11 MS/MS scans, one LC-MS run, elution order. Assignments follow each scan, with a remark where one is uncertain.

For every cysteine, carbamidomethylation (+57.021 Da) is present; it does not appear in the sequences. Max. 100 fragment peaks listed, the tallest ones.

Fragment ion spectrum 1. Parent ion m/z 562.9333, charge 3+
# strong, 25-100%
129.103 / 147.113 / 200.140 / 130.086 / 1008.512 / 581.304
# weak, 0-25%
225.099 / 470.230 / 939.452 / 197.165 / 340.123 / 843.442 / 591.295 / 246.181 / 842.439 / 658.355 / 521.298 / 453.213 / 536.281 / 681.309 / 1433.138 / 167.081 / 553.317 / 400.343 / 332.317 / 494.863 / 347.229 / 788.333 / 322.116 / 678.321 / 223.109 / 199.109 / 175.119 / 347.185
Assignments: y1 +K (147.113); y2 +V (246.181); y3 +T (347.229); y5 +SS (521.298); y6 +H (658.355); y8 +PS (842.439); b5 (581.304); y1-H2O (129.103); y1-NH3 (130.086); y10-H3PO4 (1008.512); DSH-H2O internal (322.116); DSH internal (340.123); IDSH internal (453.213); y8 isotope (843.442)
What it could be:
* KIDSHPS(+79.97)PSHSSTVK	almost certain, 98%
Theoretical neutral mass: 1685.7774 Da; Protein match: THO complex subunit 2 (Thoc2, B1AZI6); Residues the ladder does not order: K1-H5, P6-S7, P8-S9

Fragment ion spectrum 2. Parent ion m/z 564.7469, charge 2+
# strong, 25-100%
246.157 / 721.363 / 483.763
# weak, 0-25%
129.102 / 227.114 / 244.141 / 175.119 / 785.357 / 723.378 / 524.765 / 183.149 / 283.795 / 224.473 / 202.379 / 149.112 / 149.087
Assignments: y1 +R (175.119); y2 +A (246.157); b2 +SR (244.141); b2-NH3 (227.114); b7-H3PO4 (785.357)
What it could be:
* SRPLS(+79.97)M(+15.99)DAR	highly likely, 90%
Theoretical neutral mass: 1127.4795 Da; Protein match: Serine/threonine-protein kinase 10 (Stk10, O55098); Residues the ladder does not order: S1-R2, P3-D7

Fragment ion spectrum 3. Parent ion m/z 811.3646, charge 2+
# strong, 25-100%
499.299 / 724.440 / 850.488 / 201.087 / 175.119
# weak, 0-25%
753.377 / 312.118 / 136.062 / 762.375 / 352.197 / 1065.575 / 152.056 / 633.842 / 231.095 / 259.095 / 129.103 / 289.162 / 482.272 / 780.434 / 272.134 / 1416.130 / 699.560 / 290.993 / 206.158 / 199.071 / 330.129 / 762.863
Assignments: y1 +R (175.119); y2 +N (289.162); y4 +PL (499.299); y6 +PK (724.440); b2 +EE (259.095); b3 +A (330.129); y2-NH3 (272.134); y4-NH3 (482.272); y8-H3PO4 (850.488); y10-H3PO4 (1065.575); b3-H2O (312.118); a2 (231.095); precursor-H3PO4(2+) (762.375); EA internal (201.087)
What it could be:
* EEAESQGS(+79.97)PKPLNR	almost certain, 98%
Theoretical neutral mass: 1620.7145 Da; Protein match: Lysine-specific demethylase 7A (Kdm7a, Q3UWM4); Residues the ladder does not order: E4-S8, P9-K10, P11-L12

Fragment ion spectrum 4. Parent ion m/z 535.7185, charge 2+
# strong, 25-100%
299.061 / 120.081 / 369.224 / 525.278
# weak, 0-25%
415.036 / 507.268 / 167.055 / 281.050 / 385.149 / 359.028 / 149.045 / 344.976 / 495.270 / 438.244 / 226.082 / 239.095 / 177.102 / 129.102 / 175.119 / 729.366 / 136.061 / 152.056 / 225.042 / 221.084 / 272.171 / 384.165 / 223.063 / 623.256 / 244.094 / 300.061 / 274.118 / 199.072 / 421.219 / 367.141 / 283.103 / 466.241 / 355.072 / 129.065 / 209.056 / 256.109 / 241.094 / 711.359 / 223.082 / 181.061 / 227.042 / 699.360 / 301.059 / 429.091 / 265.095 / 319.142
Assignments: y1 +R (175.119); y2 +P (272.171); y3 +P (369.224); y5 +SS(+79.97) (623.256); b2 +EN (244.094); y4-H3PO4 (438.244); y5-H3PO4 (525.278); y7-H3PO4 (729.366); b2-H2O (226.082); b3-H2O (283.103); NGF internal (319.142); imm(F) (120.081)
What it could be:
* ENGFSS(+79.97)PPR	highly likely, 95%
* ENGFS(+79.97)SPPR	less likely, 5%
Localization is not certain.
Theoretical neutral mass: 1069.4230 Da; Protein match: DNA topoisomerase 1 (Top1, Q04750); Residues the ladder does not order: E1-N2, G3-F4, S5-S6

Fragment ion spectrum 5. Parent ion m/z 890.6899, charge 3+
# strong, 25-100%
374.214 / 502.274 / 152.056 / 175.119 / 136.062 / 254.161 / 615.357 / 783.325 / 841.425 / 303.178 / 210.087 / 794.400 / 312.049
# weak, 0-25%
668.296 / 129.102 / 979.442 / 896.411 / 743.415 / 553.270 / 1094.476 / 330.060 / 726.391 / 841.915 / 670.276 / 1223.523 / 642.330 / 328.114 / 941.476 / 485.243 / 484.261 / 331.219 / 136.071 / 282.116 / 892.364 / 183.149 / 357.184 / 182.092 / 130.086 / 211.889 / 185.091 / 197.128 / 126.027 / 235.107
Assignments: y1 +R (175.119); y2 +Q (303.178); y3 +A (374.214); y4 +Q (502.274); y5 +L (615.357); y6 +Q (743.415); b2 +RP (254.161); b5 +SPD (553.270); b6 +D (668.296); b7 +D (783.325); b8 +L (896.411); y3-NH3 (357.184); y4-H2O (484.261); y4-NH3 (485.243); y6-NH3 (726.391); y8-CH4SO (941.476); b9-H3PO4 (979.442); b10-H3PO4 (1094.476); b11-H3PO4 (1223.523); PS internal (185.091); PDD internal (328.114)
What it could be:
* RPSPDDDLT(+79.97)DEDNDDM(+15.99)QLQAQR	almost certain, 99%
Theoretical neutral mass: 2669.0548 Da; Protein match: E3 ubiquitin-protein ligase NEDD4 (Nedd4, P46935); Residues the ladder does not order: R1-P2, S3-D5, T9-M16

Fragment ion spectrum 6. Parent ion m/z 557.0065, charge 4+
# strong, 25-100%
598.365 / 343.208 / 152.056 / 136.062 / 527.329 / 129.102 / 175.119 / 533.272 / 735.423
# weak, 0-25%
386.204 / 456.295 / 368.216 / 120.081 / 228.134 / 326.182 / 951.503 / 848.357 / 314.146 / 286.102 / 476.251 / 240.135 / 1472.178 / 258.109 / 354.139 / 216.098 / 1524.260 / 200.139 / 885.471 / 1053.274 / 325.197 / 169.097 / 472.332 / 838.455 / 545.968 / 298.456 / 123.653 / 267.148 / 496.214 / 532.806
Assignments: y1 +R (175.119); y3 +PA (343.208); y4 +I (456.295); y5 +A (527.329); y6 +A (598.365); y7 +H (735.423); y7(2+) (368.216); y9 +SE (951.503); y9(2+) (476.251); b3 +KQE (386.204); b4 +F (533.272); y3-H2O (325.197); y3-NH3 (326.182); b2-NH3 (240.135); b2-H2O(2+) (120.081); b7-H3PO4 (848.357); PA internal (169.097); NL-CO internal (200.139); TN internal (216.098); NL internal (228.134); QE internal (258.109); SEH internal (354.139)
What it could be:
* KQEFMS(+79.97)DTNLSEHAAIPAR	more likely than not, 80%
* KQEFMSDT(+79.97)NLSEHAAIPAR	less likely, 20%
Localization is not certain.
Protein match: Dedicator of cytokinesis protein 2 (Dock2, Q8C3J5)

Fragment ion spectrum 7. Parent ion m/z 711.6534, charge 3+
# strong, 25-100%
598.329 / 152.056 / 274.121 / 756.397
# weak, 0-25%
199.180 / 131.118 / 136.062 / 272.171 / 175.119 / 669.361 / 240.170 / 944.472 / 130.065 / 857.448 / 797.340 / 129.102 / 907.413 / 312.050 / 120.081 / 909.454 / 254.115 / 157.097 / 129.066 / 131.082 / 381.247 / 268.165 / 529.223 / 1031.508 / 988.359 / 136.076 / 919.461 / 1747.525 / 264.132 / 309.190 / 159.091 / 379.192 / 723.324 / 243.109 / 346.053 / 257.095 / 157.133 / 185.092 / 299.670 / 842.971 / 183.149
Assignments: y1 +R (175.119); y2 +P (272.171); y5 +PQT (598.329); y5(2+) (299.670); y6 +A (669.361); y7 +S (756.397); y8 +T (857.448); y9 +S (944.472); y10 +S (1031.508); b2 +LC (274.121); b4-H3PO4 (529.223); b6-H3PO4 (723.324); b8-H3PO4 (907.413); PS-CO internal (157.097); PS internal (185.092); imm(W) (159.091)
What it could be:
* LCWS(+79.97)PPPSPSSTSAPQTPR	more likely than not, 80%
* LCWSPPPS(+79.97)PSSTSAPQTPR	less likely, 20%
Localization is not certain.
Protein match: Ras-related protein Rab-44 (Rab44, Q8CB87)

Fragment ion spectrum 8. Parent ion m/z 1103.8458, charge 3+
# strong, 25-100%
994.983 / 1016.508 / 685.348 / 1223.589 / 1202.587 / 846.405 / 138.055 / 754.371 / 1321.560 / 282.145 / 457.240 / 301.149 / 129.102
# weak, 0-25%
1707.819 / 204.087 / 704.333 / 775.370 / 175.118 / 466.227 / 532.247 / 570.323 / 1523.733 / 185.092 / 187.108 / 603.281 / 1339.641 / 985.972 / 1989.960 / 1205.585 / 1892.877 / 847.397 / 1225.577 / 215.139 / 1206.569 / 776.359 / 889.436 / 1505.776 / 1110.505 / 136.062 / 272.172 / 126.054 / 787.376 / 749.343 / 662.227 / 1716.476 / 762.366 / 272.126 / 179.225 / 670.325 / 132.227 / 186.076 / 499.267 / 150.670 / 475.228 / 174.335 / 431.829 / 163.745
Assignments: y1 +R (175.118); y5 (475.228); y6 +G (532.247); y7 +A (603.281); y8 +T (704.333); y9 +A (775.370); y10 +A (846.405); y12 +GL (1016.508); y13 +W (1202.587); y14 +H (1339.641); y14(2+) (670.325); y16 +PS (1523.733); y16(2+) (762.366); y18 +PS (1707.819); y21(2+) +PPS (994.983); b3 +KGD (301.149); b5 +GV (457.240); b6 +L (570.323); b7 +D (685.348); b13 (1321.560); y21-H2O(2+) (985.972); b8-H3PO4 (754.371); b12-H3PO4 (1110.505); b13-H3PO4 (1223.589); b15-H2O(2+) (749.343); PS internal (185.092); PPS internal (282.145); PPSPS internal (466.227)
What it could be:
* KGDGVLDS(+79.97)PDSGLPPSPSPSHWGLAATAGGGGER	highly likely, 90%
* KGDGVLDSPDS(+79.97)GLPPSPSPSHWGLAATAGGGGER	less likely, 10%
Localization is not certain.
Theoretical neutral mass: 3308.5099 Da; Protein match: Refilin-B (Rflnb, Q5SVD0); Residues the ladder does not order: K1-D3, G4-V5, S8-L13, P14-S16, P17-S18, P19-S20, G23-L24, G30-E33

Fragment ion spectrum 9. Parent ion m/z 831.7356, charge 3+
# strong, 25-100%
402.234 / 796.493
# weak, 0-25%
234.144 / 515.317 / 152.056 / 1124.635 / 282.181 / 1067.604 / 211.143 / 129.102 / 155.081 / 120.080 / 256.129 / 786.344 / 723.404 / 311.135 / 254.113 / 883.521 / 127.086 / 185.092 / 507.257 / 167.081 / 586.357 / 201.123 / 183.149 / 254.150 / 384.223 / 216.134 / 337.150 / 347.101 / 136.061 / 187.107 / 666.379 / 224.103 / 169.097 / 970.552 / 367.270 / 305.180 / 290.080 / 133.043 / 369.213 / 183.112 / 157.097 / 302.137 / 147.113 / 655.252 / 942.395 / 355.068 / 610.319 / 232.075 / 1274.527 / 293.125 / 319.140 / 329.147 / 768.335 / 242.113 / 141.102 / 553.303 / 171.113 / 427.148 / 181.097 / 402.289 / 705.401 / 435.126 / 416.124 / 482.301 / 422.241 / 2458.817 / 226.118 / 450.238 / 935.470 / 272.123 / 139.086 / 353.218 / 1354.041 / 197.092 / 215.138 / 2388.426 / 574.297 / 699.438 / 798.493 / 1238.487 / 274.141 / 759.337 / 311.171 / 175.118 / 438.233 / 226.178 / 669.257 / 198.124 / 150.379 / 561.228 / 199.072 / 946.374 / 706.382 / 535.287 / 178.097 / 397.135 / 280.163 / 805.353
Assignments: y1 +K (147.113); y2 +S (234.144); y3 +A (305.180); y4 +P (402.234); y5 +I (515.317); y6 +A (586.357); y7 +L (699.438); y8 +P (796.493); y9 +S (883.521); y10 +S (970.552); y11 +P (1067.604); y12 +G (1124.635); b2 +LS (201.123); b5 +ACE (561.228); y1-H2O (129.102); y2-H2O (216.134); y4-H2O (384.223); b2-H2O (183.112); b3-H2O (254.150); b8-H2O (786.344); b12-H2O (1238.487); GP-CO internal (127.086); PA-CO internal (141.102); GP internal (155.081); PS-CO internal (157.097); PS-H2O internal (167.081); PA internal (169.097); LG internal (171.113); PL-CO internal (183.149); PS internal (185.092); SV internal (187.107); PL internal (211.143); TL internal (215.138); GPS-H2O internal (224.103); AC internal (232.075); GPS internal (242.113); PSS-H2O internal (254.113); PAS internal (256.129); PSS internal (272.123); SVS internal (274.141); PLA internal (282.181); CE internal (290.080); GPSS internal (329.147); CEG internal (347.101); AIPA internal (353.218); PTLG internal (369.213); imm(C(cam)) (133.043)
What it could be:
* LSACEGSVSS(+79.97)PTLGPSSPLAIPASK	about even, 55%
* LSACEGS(+79.97)VSSPTLGPSSPLAIPASK	less likely, 20%
* LSACEGSVS(+79.97)SPTLGPSSPLAIPASK	less likely, 15%
Localization is not certain.
Protein match: TBC1 domain family member 2B (Tbc1d2b, Q3U0J8)

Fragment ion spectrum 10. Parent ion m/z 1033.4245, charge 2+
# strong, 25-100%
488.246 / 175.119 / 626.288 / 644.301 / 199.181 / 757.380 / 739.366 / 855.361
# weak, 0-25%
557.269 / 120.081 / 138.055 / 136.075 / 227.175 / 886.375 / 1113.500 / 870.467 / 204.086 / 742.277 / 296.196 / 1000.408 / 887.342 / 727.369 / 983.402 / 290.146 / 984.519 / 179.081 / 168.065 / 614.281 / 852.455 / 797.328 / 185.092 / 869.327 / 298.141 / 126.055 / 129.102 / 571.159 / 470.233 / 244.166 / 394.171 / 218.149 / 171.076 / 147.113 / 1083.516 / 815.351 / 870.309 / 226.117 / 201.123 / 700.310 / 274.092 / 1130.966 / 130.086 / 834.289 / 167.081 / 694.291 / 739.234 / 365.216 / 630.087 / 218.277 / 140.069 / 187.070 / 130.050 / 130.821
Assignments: y1 +R (175.119); y2 +D (290.146); y4 +PT (488.246); y6 +SS(+79.97) (742.277); y7 +L (855.361); b2 +LL (227.175); b3 +S(+79.97) (394.171); y4-H2O (470.233); y5-H3PO4 (557.269); y6-H3PO4 (644.301); y7-H3PO4 (757.380); y8-H3PO4 (870.467); y9-H3PO4 (984.519); b3-H3PO4 (296.196); b7-H3PO4 (700.310); b9-H3PO4 (886.375); b11-H3PO4 (1113.500); a2 (199.181); DA internal (187.070); LS internal (201.123)
What it could be:
* LLS(+79.97)SSDDDANILSS(+79.97)PTDR	about even, 60%
* LLSSS(+79.97)DDDANILSS(+79.97)PTDR	less likely, 20%
* LLSS(+79.97)SDDDANILSS(+79.97)PTDR	less likely, 15%
Localization is not certain.
Protein match: Mediator of RNA polymerase II transcription subunit 24 (Med24, Q99K74)

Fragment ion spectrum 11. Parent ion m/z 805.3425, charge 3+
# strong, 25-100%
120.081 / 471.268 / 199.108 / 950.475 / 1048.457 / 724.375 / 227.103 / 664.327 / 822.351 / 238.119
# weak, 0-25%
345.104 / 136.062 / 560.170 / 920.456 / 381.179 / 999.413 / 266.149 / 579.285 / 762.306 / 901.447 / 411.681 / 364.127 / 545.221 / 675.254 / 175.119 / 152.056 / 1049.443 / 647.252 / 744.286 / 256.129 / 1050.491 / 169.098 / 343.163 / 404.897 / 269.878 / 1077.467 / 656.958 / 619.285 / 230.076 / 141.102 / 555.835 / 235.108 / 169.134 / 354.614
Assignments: y1 +R (175.119); y5 (471.268); y8 +PSS(+79.97) (822.351); y8(2+) (411.681); b3 +S(+79.97)PV (364.127); b7 (762.306); y8-H3PO4 (724.375); y10-H3PO4 (950.475); b3-H3PO4 (266.149); b4-H3PO4 (381.179); b7-H3PO4 (664.327); b10-H2O (999.413); b11-H3PO4 (1050.491); PA-CO internal (141.102); PA internal (169.098); PE-CO internal (199.108); PE internal (227.103); PAS-H2O internal (238.119); PAS internal (256.129); imm(F) (120.081)
What it could be:
* S(+79.97)PVDSPVPASMFAPEPSS(+79.97)PGAAR	more likely than not, 75%
* S(+79.97)PVDSPVPASMFAPEPS(+79.97)SPGAAR	less likely, 10%
Localization is not certain.
Protein match: GTP-binding protein 1 (Gtpbp1, O08582)

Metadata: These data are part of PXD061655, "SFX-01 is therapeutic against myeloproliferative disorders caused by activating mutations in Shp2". Taxon: Mus musculus. The sample: material: CD11b+ myeloid bone marrow cells; genotype: Ptpn11 D61G heterozygous; time: 2 h; medium: serum-free medium; extract: TiO2-enriched phosphopeptides. Proteins were digested with trypsin. The mass spectrometer was Q Exactive.